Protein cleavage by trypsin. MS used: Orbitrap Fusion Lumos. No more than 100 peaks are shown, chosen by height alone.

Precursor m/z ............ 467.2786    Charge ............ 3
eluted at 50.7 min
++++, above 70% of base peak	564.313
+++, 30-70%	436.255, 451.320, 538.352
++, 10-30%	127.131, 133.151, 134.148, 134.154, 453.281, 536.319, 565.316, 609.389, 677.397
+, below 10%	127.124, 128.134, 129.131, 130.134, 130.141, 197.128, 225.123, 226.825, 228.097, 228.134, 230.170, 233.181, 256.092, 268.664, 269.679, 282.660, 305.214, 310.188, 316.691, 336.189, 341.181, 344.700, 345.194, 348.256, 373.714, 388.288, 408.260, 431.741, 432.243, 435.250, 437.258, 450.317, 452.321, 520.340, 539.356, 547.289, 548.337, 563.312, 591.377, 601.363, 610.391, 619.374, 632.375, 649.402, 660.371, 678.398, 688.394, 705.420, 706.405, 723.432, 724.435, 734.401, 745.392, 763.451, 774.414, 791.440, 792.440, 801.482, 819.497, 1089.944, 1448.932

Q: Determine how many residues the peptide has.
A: Residue count: 7.

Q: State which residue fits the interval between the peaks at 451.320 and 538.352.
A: Taking the difference yields 87.032, in agreement with serine (S), residue mass 87.032.

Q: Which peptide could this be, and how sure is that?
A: [TMTpro]-MQINASK[TMTpro] 99%

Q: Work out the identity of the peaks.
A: y1 at 451.320, y2 at 538.352, y2^2 at 269.679, y3 at 609.389, y4 at 723.432, b1 at 436.255, b2 at 564.313, b3 at 677.397, b4 at 791.440, y2-H2O at 520.340, y3-H2O at 591.377, y4-H2O at 705.420, y4-NH3 at 706.405, y5-NH3 at 819.497, b2-NH3 at 547.289, b3-NH3 at 660.371, b4-NH3 at 774.414, a1 at 408.260, a2 at 536.319, a3 at 649.402, internal IN at 228.134, tag ion at 305.214, reporter ion at 127.124, reporter ion at 127.131, reporter ion at 128.134, reporter ion at 129.131, reporter ion at 130.134, reporter ion at 130.141, reporter ion at 133.151, reporter ion at 134.148, reporter ion at 134.154, b1 M+1 at 437.258, y1 M+1 at 452.321, y2 M+1 at 539.356, b2 M+1 at 565.316, y3 M+1 at 610.391, b3 M+1 at 678.398, y4 M+1 at 724.435, b4 M+1 at 792.440

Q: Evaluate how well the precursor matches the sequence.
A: Using the theoretical m/z of 467.2789, one obtains an error of -0.7 ppm.

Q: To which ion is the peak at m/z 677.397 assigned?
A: m/z 677.397 corresponds to b3, i.e. the first 3 residues (MQI), charge 1+.

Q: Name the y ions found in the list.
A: y1, y2, y3 and y4.

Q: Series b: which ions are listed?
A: b1, b2, b3 and b4.